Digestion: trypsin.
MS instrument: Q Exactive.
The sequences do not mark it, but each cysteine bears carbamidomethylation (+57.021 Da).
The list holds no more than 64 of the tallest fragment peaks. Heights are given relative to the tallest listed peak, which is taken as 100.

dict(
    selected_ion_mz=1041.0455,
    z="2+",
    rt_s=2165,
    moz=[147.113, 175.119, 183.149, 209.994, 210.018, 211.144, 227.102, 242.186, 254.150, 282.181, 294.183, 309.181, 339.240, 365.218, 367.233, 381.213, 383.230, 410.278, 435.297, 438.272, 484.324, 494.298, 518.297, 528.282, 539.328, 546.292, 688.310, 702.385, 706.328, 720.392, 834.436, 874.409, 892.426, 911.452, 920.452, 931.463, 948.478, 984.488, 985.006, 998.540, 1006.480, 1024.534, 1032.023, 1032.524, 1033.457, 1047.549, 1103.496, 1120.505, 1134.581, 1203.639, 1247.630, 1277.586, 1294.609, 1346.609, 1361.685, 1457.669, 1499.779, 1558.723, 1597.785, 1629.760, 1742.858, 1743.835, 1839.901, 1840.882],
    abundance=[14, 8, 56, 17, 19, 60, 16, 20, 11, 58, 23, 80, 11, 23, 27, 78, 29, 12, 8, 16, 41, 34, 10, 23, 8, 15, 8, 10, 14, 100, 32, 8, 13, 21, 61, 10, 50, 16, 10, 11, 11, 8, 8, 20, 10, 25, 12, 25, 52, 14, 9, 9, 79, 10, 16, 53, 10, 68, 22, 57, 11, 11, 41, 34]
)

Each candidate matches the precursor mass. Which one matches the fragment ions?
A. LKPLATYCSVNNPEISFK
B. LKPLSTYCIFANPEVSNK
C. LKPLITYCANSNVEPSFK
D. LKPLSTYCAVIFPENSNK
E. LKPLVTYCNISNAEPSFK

Option A.

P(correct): 0.99
Fragment annotation:
- 147.113: y1+
- 183.149: int. PL-CO
- 211.144: int. PL
- 227.102: int. PE
- 242.186: b2+
- 282.181: int. PLA
- 294.183: y2+
- 339.240: b3+
- 381.213: y3+
- 383.230: int. PLAT
- 410.278: int. KPLA
- 435.297: b4-NH3+
- 494.298: y4+
- 546.292: int. PLATY
- 702.385: y6-H2O+
- 706.328: int. PLATYC
- 720.392: y6+
- 834.436: y7+
- 911.452: y16-H2O++
- 920.452: y16++
- 948.478: y8+
- 1032.524: precursor-NH3++
- 1047.549: y9+
- 1134.581: y10+
- 1277.586: y11-NH3+
- 1294.609: y11+
- 1361.685: b12+
- 1457.669: y12+
- 1558.723: y13+
- 1629.760: y14+
- 1742.858: y15+
- 1839.901: y16+